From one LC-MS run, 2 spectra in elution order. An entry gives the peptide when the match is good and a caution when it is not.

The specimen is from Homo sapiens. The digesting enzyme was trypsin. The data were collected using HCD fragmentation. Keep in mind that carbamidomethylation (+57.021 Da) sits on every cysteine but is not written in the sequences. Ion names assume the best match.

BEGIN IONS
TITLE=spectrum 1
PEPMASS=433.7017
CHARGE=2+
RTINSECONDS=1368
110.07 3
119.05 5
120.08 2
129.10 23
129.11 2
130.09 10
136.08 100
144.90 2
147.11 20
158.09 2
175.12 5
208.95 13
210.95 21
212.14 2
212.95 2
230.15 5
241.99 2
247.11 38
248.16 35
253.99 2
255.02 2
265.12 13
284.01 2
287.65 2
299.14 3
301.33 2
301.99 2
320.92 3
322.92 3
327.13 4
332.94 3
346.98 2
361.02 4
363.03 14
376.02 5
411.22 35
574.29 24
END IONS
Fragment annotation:
y1 +K: 147.11
y2 +T: 248.16
y3 +Y: 411.22
y4 +Y: 574.29
y4 2+: 287.65
y1-H2O: 129.10
y1-NH3: 130.09
y2-H2O: 230.15
a2: 265.12
int YY-CO: 299.14
int YY: 327.13
imm Y: 136.08
Peptide: EYYYTK, probability 95%
Modifications: none
Formula: C42H55N7O13
Cleavages seen: 4 of 5
From protein: COP9 signalosome complex subunit 6 (COPS6, Q7L5N1)
Stretches of unproven order: E1-Y2

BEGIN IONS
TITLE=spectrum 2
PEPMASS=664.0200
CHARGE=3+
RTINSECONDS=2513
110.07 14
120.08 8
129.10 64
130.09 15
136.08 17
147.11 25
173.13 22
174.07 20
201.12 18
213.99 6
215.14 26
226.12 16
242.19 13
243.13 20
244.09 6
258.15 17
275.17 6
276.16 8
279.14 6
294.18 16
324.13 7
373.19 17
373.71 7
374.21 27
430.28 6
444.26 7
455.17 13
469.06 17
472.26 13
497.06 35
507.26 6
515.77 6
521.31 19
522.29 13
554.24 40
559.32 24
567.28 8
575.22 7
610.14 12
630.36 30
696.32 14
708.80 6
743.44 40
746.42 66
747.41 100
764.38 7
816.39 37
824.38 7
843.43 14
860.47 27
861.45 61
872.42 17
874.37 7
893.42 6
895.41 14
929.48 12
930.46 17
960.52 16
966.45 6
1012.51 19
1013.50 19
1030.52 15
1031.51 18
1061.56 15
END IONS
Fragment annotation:
y1 +K: 147.11
y2 +Q: 275.17
y4 +FV: 521.31
y6 +PQ: 746.42
y6 2+: 373.71
y7 +N[+0.9840]: 861.45
y8 +V: 960.52
y9 +T: 1061.56
b2 +LK: 242.19
b4 +AM: 444.26
b7 +DQE: 816.39
b8 +I: 929.48
b9 +T: 1030.52
b9 2+: 515.77
y1-H2O: 129.10
y1-NH3: 130.09
y2-NH3: 258.15
y16-NH3 2+: 930.46
b9-H2O: 1012.51
b9-NH3: 1013.50
b9-NH3 2+: 507.26
int PQF: 373.19
int PQFV: 472.26
imm F: 120.08
b9 isotope: 1031.51
Peptide: LKAMDQEITVN[+0.9840]PQFVQK, probability 35%; or LKAMDQEITVNPQFVQ[+0.9840]K, probability 30%; or LKAMDQEITVNPQ[+0.9840]FVQK, probability 20%
From protein: COP9 signalosome complex subunit 3 (COPS3, Q9UNS2)